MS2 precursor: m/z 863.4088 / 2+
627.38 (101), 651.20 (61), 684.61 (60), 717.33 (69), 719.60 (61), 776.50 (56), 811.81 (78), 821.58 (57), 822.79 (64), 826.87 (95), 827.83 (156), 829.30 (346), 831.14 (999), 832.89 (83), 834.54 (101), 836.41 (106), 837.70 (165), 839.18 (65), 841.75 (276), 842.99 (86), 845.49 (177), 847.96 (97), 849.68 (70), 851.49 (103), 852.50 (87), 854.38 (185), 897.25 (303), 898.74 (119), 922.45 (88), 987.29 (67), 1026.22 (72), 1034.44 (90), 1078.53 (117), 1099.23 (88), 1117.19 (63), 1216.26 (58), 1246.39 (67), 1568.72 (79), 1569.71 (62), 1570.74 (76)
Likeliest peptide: (tmt)-SYFSDC(cam)QVSTFR
Confidence: 90%
Matched intensity: 24% | Bonds covered: 5 of 11 | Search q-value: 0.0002 | Protein: Mucin-16 (MUC16, Q8WXI7) | Measured neutral mass: 1724.803 Da | Stretches of unproven order: S1-Y2, S4-D5, C6-Q7, S9-R12
Assignments: 627.38 = b3 | 829.30 = b5 | 854.38 = p-H2O++ | 897.25 = y7 | 1099.23 = y9 or b7-H2O | 1117.19 = b7 | 1216.26 = b8 | 1246.39 = y10

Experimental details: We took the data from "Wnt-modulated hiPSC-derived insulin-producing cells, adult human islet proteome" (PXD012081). The sample derives from Homo sapiens. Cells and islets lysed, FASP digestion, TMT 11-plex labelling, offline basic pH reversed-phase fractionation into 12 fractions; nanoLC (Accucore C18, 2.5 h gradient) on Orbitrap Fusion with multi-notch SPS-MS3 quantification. Sample details: run type: fraction series; material: hiPSC-derived pancreatic endocrine cells and adult pancreatic islets (mixed in TMT pool); extract: basic pH reversed-phase peptide fraction. Peptides were generated by digestion with trypsin. Instrument and fragmentation method: Orbitrap Fusion, CID. Fragment m/z values are accurate only to about 0.5.